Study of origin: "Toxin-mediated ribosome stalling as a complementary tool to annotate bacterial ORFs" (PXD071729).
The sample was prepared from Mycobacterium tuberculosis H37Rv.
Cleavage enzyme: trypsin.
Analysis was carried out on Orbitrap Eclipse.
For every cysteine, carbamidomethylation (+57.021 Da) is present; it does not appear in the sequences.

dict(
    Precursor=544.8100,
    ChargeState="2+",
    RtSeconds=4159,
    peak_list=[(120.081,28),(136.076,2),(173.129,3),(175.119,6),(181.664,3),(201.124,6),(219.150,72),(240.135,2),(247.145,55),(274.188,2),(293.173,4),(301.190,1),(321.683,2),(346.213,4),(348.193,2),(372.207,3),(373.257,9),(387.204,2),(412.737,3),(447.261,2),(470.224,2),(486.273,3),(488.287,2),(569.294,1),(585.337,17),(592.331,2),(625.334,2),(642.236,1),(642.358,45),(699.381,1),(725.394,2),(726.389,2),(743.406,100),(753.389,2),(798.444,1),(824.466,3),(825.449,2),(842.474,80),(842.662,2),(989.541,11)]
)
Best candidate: VFVTGPDVVR
Certainty: confident
Elemental formula: C50H81N13O14 | Explained intensity: 95% | Bond coverage: 9 of 9 | Source protein: Biotin-dependent acetyl-/propionyl-coenzyme A carboxylase beta6 subunit (accD6, P9WQH5) | Protein positions: 157-166
Peak annotations:
y7: 743.41
y8: 842.47
a2: 219.15
b2: 247.15
y6: 642.36
Imm-F: 120.08
y5: 585.34
y9: 989.54
y3: 373.26
int VT: 201.12
y1: 175.12
y5++: 293.17
b3: 346.21
int VT-CO: 173.13
b5-H2O: 486.27
y8-H2O++: 412.74
y7++: 372.21
y8-H2O: 824.47
int FVT: 348.19
b4: 447.26
y6-NH3: 625.33
y2: 274.19
y7-H2O: 725.39
y4: 488.29
y6++: 321.68
y8-NH3: 825.45